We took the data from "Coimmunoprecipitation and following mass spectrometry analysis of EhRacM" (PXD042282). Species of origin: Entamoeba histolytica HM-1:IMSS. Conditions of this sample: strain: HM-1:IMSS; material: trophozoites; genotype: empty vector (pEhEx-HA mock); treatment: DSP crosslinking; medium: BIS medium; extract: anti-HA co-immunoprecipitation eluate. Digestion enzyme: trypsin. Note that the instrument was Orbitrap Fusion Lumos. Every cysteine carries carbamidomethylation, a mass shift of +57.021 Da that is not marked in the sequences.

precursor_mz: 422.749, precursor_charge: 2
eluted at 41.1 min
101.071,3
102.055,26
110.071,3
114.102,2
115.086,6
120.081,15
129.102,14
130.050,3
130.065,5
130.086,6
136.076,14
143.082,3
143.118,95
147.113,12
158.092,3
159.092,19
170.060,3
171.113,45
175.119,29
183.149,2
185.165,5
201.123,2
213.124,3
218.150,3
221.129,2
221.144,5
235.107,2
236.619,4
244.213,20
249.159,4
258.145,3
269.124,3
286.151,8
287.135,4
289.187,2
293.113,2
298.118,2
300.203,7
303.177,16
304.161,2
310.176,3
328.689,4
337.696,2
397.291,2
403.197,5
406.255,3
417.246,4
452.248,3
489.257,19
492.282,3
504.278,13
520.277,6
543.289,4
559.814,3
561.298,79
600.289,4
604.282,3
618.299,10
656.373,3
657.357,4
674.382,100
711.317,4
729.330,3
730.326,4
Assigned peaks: y1 +R 175.119; y2 +E 304.161; y3 +I 417.246; y4 +S 504.278; y5 +G 561.298; y6 +L 674.382; y6²⁺ 337.696; b2 +AV 171.113; y1-NH3 158.092; y2-H2O 286.151; y2-NH3 287.135; y5-H2O 543.289; y6-H2O 656.373; y6-NH3 657.357; y6-H2O²⁺ 328.689; a2 143.118; internal SI 201.123; internal LGS 258.145; imm. E 102.055
Potential peptides:
#1 AVLGSIER | 99%
Matched intensity: 62%; Bonds covered: 6 of 7; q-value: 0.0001; From protein: Probable threonine--tRNA ligase, cytoplasmic (EHI_103730, C4LVL5); Species: Entamoeba histolytica; Observed mass: 843.483 Da; Order taken from the database: A1-V2